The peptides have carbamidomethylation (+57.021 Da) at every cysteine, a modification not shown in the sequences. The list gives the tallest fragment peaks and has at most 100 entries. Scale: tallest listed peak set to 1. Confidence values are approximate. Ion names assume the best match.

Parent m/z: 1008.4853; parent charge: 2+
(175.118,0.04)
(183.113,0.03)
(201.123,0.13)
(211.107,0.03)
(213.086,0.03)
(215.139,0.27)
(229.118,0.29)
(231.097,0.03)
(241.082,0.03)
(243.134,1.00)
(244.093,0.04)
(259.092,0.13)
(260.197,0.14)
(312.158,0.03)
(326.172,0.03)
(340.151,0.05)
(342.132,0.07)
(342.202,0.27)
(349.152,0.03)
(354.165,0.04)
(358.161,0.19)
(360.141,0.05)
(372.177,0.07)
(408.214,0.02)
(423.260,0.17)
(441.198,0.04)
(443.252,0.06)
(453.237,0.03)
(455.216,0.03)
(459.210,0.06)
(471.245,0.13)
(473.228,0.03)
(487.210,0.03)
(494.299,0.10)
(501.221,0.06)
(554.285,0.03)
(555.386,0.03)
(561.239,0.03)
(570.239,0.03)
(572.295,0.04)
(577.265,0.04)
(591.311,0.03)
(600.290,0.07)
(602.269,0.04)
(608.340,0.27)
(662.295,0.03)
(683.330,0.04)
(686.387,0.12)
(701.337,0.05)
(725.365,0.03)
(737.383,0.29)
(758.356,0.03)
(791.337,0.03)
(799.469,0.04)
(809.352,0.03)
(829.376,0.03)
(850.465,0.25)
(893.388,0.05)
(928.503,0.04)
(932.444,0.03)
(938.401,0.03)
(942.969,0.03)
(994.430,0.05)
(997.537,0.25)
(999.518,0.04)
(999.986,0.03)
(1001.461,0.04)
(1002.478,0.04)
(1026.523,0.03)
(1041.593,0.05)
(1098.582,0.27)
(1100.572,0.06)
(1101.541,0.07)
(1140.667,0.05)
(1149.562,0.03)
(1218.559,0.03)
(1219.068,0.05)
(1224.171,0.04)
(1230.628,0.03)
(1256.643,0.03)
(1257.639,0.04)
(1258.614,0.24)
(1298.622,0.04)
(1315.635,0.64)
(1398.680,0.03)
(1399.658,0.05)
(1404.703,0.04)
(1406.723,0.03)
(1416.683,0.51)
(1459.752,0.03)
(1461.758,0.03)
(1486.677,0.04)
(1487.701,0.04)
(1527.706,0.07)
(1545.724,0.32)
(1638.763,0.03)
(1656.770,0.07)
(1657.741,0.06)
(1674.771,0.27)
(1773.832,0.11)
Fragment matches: 201.123 [int EV-CO]; 211.107 [int EV-H2O]; 213.086 [int ET-H2O]; 215.139 [a2]; 229.118 [int EV]; 231.097 [int ET]; 241.082 [int EE-H2O]; 243.134 [b2]; 244.093 [int EN]; 259.092 [int EE]; 260.197 [y2]; 340.151 [int EVE-H2O]; 342.132 [int EET-H2O]; 342.202 [b3]; 349.152 [int NAY]; 358.161 [int EVE]; 360.141 [int EET]; 423.260 [y3]; 443.252 [a4]; 453.237 [b4-H2O]; 459.210 [int VEET]; 471.245 [b4]; 494.299 [y4]; 572.295 [a5]; 591.311 [y5-NH3]; 600.290 [b5]; 608.340 [y5]; 683.330 [b6-H2O]; 701.337 [b6]; 737.383 [y6]; 758.356 [b7]; 829.376 [y14-NH3^2]; 850.465 [y7]; 997.537 [y8]; 1098.582 [y9]; 1258.614 [y10]; 1315.635 [y11]; 1398.680 [y12-H2O]; 1399.658 [y12-NH3]; 1416.683 [y12]; 1527.706 [y13-H2O]; 1545.724 [y13]; 1656.770 [y14-H2O]; 1657.741 [y14-NH3]; 1674.771 [y14]; 1773.832 [y15]
Best match: LEVEETGCTFLENAYLK
Confidence: 99%
Runners-up: nothing close
Modifications: only the fixed ones | Formula: C89H138N20O31S | Calculated mass: 2014.9558 Da | Protein: dITP/XTP pyrophosphatase (aq_202, O66580) | Neutral mass: 2014.956 Da | Order not shown by the fragments: L1-E2, L16-K17

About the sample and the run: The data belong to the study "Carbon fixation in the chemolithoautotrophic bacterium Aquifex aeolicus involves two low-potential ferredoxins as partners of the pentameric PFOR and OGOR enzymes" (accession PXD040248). In terms of species, the sample is from Aquifex aeolicus. The sample: strain: VF5; material: cells; medium: SME mineral medium with thiosulfate under H2/CO2; time: late exponential phase; extract: total protein extract (5% SDS), S-Trap digestion. The protein sample was treated with trypsin for digestion. Fragmentation: HCD; instrument: Q Exactive.